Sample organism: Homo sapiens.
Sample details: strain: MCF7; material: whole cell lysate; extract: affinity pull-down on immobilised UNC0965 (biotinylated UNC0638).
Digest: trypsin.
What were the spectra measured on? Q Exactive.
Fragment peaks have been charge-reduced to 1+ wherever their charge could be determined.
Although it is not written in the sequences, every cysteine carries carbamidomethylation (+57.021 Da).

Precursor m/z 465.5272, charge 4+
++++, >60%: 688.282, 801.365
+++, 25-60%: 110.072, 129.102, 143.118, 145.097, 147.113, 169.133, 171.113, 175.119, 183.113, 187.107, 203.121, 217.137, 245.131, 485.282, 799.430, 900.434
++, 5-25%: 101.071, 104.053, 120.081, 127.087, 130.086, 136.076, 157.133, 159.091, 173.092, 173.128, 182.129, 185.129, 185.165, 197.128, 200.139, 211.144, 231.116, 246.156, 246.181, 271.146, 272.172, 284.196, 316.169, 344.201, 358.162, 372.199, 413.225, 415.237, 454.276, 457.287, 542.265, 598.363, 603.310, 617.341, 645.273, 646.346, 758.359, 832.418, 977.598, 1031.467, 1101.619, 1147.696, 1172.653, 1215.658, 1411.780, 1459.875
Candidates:
1) QVTAAQLHLRDPVAIVK | 0.90
Modifications: none
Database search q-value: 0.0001
Annotation: 101.07 (a1), 110.07 (imm H), 129.10 (y1-H2O), 130.09 (y1-NH3), 147.11 (y1), 200.14 (a2), 246.18 (y2), 617.34 (b11++), 1101.62 (b10-NH3), 1147.70 (y10), 1215.66 (b11-H2O), 1411.78 (b13-H2O), 1459.88 (y13)